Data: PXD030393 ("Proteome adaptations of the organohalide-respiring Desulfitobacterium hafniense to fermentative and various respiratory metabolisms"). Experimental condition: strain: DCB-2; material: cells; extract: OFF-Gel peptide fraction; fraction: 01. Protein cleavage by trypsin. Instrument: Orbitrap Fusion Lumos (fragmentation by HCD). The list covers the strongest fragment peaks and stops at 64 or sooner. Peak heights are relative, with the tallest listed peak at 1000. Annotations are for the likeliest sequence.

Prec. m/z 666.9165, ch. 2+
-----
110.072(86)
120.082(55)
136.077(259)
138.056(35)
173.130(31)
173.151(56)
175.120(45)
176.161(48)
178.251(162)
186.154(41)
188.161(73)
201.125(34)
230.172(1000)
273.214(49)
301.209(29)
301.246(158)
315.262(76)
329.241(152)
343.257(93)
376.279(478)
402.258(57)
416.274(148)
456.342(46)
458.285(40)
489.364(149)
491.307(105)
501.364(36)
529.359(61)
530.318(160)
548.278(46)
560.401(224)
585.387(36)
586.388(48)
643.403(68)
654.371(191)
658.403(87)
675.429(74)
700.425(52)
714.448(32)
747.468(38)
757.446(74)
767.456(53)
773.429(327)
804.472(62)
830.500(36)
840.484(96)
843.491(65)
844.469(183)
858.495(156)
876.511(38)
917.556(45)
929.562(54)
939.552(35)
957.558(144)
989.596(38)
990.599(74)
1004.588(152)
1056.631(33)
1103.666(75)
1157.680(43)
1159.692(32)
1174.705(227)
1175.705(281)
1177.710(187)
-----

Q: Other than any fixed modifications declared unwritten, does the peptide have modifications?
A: Yes. On the peptide: a TMT 6/10/11-plex tag on the N-terminus and a TMT 6/10/11-plex tag on K8.

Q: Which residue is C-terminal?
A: Lysine, i.e. K.

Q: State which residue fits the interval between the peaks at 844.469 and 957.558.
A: The match is leucine or isoleucine (L/I): gap 113.089, residue mass 113.084.

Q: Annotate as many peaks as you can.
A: y1 +K(+229.16) = 376.279, y2 +I = 489.364, y3 +A = 560.401, y4 +D = 675.429, y5 +E = 804.472, y6 +L = 917.556, y7 +S = 1004.588, b1 +(+229.16)-V = 329.241, b2 +S = 416.274, b3 +L = 529.359, b4 +E = 658.403, b5 +D = 773.429, b6 +A = 844.469, b7 +I = 957.558, a1 = 301.246, a3 = 501.364, a7 = 929.562, tag ion = 230.172

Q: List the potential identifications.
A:
1. (+229.16)-VSLEDAIK(+229.16)	0.99

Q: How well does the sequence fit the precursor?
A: Using the theoretical m/z of 666.9106, one obtains an error of +8.9 ppm.

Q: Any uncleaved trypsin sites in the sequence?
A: No, none.